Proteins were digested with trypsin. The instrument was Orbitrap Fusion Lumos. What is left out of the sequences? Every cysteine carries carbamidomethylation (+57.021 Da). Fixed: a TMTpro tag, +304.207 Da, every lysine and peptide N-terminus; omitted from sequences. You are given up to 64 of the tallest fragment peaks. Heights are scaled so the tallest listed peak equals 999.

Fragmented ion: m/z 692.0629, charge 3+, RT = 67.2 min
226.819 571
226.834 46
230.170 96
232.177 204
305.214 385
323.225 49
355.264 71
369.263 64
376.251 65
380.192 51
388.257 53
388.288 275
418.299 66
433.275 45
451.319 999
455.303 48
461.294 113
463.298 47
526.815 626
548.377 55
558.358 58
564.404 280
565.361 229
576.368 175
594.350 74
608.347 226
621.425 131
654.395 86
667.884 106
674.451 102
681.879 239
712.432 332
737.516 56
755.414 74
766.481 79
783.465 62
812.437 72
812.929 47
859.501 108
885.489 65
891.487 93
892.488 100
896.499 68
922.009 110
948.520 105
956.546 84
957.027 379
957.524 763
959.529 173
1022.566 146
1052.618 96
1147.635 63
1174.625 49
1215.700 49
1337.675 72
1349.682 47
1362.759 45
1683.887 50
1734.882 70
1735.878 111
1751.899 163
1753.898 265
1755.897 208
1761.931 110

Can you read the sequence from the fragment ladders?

The neutral mass of the precursor (m/z 692.0629, 3+) is 2073.167 Da.

Reading from the C-terminal end, the y series starts at water plus a proton (19.018):
y1 451.319: +432.301 = K(+304.21)
y2 565.361: +114.042 = N
y3 712.432: +147.071 = F
y4 859.501: +147.069 = F
y5 1022.566: +163.065 = Y
y(n) 1337.675: +315.109 = a gap consistent with E + W
Spacing between the final y ion and MH+: 736.50 = K(+304.21) with the terminal +304.21

Take a proton (1.007) as the start and read the b series from the N-terminus:
b1 737.516: +736.509 = K(+304.21) with the terminal +304.21
b(n) 1052.618: +315.102 = a gap consistent with E + W
b(n) 1215.700: +163.082 = Y
b(n) 1362.759: +147.059 = F
Remainder from the last b ion to MH+ minus water: 693.40 = residues not identified by this step

Partial sequence: K(315.102 Da)YFFNK.

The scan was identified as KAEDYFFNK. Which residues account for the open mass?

The gap of 315.102 is AED, calculated 315.107.
Its calculated mass is 2073.172 Da, and the precursor gives 2073.167.

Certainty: 0.99
Peak labels: y1 at 451.32; y2 at 565.36; y3 at 712.43; y4 at 859.50; y5 at 1022.57; y8 at 1337.68; b1 at 737.52; b1^2+ at 369.26; b4 at 1052.62; b4^2+ at 526.82; b5 at 1215.70; b5^2+ at 608.35; b6 at 1362.76; b6^2+ at 681.88; b7^2+ at 755.41; b8^2+ at 812.44; tag ion at 305.21